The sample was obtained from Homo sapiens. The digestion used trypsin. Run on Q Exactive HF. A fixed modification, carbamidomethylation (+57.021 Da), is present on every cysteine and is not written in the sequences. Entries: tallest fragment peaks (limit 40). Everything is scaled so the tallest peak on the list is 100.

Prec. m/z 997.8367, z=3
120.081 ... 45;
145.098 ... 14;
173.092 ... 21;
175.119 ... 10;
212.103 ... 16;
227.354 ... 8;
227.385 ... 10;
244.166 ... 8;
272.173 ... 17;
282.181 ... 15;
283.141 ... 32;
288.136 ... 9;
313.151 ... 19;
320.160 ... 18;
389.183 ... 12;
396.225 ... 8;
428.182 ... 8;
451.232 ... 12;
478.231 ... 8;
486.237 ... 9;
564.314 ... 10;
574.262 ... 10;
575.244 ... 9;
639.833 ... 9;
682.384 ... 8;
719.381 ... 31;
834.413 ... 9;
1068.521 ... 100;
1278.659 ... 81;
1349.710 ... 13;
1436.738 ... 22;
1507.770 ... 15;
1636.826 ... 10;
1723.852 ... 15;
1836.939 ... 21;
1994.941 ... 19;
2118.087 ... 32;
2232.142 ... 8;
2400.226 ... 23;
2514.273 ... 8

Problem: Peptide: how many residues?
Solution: Length: 29 residues.

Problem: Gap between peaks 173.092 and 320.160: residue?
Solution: Observed difference: 147.068. Matching residue: phenylalanine (F). Residue mass: 147.068.

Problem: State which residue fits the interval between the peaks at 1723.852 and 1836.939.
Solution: The step is 113.087; leucine or isoleucine (L/I) has residue mass 113.084 and matches it.

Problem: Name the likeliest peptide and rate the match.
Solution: TAFSANPANPAILSEASAPIPHDGNLYPR
ID confidence: very strong

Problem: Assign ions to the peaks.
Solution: 1068.521 y9 | 1278.659 y11 | 120.081 immonium F | 2118.087 y20 | 283.141 internal-ANP | 719.381 y6 | 2400.226 y23 | 1436.738 y13 | 173.092 b2 | 1836.939 y17 | 320.160 b3 | 272.173 y2 | 212.103 internal-NP | 1723.852 y16 | 1507.770 y14 | 282.181 internal-PAI | 145.098 a2 | 1349.710 y12 | 389.183 b4-H2O | 451.232 internal-PANPA | 564.314 internal-PANPAI | 175.119 y1 | 574.262 b6-H2O | 1636.826 y15 | 639.833 y11^2 | 486.237 y8^2 | 575.244 b6-NH3 | 834.413 y7 | 2514.273 y24 | 478.231 b5 | 396.225 internal-NPAI | 2232.142 y21

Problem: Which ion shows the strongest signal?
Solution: m/z 1068.521 is labelled y9, which refers to the last 9 residues (PHDGNLYPR), charge 1+.